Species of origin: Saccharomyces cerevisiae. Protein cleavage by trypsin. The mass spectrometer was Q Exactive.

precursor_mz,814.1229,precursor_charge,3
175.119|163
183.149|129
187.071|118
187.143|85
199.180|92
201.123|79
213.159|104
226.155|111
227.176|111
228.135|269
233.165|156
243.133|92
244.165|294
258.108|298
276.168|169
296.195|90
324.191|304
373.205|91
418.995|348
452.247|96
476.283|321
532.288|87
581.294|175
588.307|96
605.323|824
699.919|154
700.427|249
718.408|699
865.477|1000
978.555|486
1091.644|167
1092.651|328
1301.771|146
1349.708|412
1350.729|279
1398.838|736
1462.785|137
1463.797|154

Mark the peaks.
y1 at 175.119, y2 at 276.168, y4 at 476.283, y5 at 605.323, y6 at 718.408, y7 at 865.477, y8 at 978.555, y9 at 1091.644, y11 at 1301.771, y12 at 1398.838, y12^2 at 699.919, b3 at 324.191, b4 at 452.247, b5 at 581.294, b12 at 1349.708, b13 at 1462.785, y5-NH3 at 588.307, a3 at 296.195, int EG at 187.071, int II-CO at 199.180, int SI at 201.123, int LV at 213.159, int KP at 226.155, int II at 227.176, int VQ at 228.135, int LE at 243.133, int QE at 258.108, y12^2 isotope at 700.427, b13 isotope at 1463.797

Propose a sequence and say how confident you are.
* (pyro)-QLVQEGEFKPPIIIFLESITR (very strong)

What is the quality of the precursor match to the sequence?
m/z (calc) = 814.1211; error = +2.3 ppm.

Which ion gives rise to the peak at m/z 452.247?
m/z 452.247: b4, the first 4 residues (QLVQ), charge 1+.

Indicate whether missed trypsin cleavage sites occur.
The peptide contains none.